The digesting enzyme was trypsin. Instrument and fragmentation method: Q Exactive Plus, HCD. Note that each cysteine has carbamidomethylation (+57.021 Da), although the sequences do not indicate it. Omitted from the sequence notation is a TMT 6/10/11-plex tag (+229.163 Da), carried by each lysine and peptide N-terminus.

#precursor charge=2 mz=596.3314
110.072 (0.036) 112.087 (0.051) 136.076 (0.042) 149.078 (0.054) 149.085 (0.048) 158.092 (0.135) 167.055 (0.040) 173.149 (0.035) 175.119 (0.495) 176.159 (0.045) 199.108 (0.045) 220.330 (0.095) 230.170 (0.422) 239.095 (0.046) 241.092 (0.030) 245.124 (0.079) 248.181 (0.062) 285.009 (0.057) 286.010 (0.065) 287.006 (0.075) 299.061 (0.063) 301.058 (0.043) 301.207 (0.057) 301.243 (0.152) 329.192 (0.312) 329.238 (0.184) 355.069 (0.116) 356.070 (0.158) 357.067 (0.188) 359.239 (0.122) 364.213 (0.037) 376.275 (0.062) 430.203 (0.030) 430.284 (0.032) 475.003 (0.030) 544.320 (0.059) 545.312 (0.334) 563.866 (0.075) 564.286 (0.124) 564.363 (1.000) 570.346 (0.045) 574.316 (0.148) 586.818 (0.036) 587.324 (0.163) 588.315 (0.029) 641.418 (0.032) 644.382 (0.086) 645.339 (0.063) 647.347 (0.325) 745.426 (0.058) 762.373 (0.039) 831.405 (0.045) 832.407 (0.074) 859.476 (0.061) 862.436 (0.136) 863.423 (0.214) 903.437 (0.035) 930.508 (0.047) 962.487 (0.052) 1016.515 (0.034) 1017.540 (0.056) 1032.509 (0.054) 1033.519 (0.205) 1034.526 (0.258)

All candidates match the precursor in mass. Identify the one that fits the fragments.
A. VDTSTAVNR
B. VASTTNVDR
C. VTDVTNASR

C, namely VTDVTNASR. Matching b and y ions: 6 for A, 4 for B and 12 for C.

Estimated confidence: almost certain, 99%
Assigned peaks:
mz,ion
175.119,y1
230.170,tag ion
545.312,b3
647.347,y6
863.423,y8
329.238,b1
587.324,p-H2O++
301.243,a1
158.092,y1-NH3
644.382,b4
245.124,y2-NH3
859.476,b6
745.426,b5
1017.540,b8
112.087,imm R-NH3
930.508,b7
762.373,y7
430.284,b2
430.203,y4-NH3